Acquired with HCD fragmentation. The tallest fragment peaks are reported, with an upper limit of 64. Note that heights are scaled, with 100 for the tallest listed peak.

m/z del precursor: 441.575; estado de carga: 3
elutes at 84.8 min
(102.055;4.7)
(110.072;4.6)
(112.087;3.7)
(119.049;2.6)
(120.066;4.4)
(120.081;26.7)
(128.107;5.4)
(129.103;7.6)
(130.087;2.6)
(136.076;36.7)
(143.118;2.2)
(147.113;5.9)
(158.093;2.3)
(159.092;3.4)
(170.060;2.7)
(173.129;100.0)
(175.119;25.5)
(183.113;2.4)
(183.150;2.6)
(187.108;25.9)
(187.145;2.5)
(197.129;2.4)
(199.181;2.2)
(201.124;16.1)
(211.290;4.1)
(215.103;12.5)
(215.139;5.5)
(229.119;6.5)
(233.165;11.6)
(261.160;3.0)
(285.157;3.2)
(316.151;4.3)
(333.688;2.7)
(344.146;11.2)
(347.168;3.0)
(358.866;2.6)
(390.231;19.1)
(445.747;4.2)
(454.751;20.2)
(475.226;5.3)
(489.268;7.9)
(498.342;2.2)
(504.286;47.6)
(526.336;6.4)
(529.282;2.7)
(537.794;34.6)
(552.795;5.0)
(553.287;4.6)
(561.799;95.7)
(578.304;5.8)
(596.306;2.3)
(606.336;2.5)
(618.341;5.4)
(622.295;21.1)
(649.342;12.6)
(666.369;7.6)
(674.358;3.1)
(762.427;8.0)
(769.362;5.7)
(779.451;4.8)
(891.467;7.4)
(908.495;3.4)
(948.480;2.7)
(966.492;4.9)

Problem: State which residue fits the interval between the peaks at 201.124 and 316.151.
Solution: A gap of 115.027 fits aspartate (D), residue mass 115.027.

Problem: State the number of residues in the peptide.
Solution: Residues: 11.

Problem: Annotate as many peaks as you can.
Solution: E immonium 102.055; R-NH3 immonium 112.087; Y immonium 136.076; y1-NH3 158.093; a2 173.129; y1 175.119; b2-H2O 183.113; DV-CO internal 187.108; b2 201.124; DV internal 215.103; LD internal 229.119; b3 316.151; y5 2+ 333.688; DVE internal 344.146; y6 2+ 390.231; y7-H2O 2+ 445.747; y7 2+ 454.751; y8 2+ 504.286; y9-H2O 2+ 552.795; y9-NH3 2+ 553.287; y9 2+ 561.799; y4-NH3 578.304; y10 2+ 618.341; y5-NH3 649.342; y5 666.369; y6-NH3 762.427; y6 779.451; y7-NH3 891.467; y7 908.495

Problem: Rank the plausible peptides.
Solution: SLDVEIATYRR (firm, 99%)

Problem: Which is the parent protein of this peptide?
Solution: Keratin, type II cytoskeletal 78 (KRT78, Q8N1N4), residues 405 to 415.

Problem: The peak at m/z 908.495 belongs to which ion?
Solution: The ion y7 gives the peak at m/z 908.495; it corresponds to the last 7 residues (EIATYRR), charge 1+.

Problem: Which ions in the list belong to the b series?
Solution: b2 and b3.

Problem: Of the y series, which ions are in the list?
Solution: y1, y5, y6, y7, y8, y9 and y10.